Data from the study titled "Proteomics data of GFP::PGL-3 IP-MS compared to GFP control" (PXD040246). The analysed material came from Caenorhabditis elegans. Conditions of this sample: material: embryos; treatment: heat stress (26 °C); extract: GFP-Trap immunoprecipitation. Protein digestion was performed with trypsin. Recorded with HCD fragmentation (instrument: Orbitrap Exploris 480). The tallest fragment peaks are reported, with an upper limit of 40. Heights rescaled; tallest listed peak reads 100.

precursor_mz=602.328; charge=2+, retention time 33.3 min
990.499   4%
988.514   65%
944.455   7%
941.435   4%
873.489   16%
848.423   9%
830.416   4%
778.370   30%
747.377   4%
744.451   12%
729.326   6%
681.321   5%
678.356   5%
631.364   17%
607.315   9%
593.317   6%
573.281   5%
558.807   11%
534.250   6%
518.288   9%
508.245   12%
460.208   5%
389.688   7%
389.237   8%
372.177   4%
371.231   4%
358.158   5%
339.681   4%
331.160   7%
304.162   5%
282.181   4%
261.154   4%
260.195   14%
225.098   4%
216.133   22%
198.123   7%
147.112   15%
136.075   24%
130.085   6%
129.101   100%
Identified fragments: {"y1-H2O": 129.101, "y1-NH3": 130.085, "y1": 147.112, "b2-H2O": 198.123, "b2": 216.133, "y2": 260.195, "b3": 331.160, "int. DEI": 358.158, "y3-H2O": 371.231, "int. LEE": 372.177, "y3": 389.237, "b4": 460.208, "y9++": 558.807, "b5": 573.281, "precursor-H2O++": 593.317, "y5": 631.364, "y6": 744.451, "y7": 873.489, "b8": 944.455, "y8": 988.514}
Plausible peptides:
#1 SKDEILEELK | 0.99
PTMs: none; Formula: C52H90N12O20; Protein: RRM domain-containing protein (hrpr-1, Q9NLD1); Residues: 293-302; Species: Caenorhabditis elegans; Order not fixed by the main ion series: L6-E7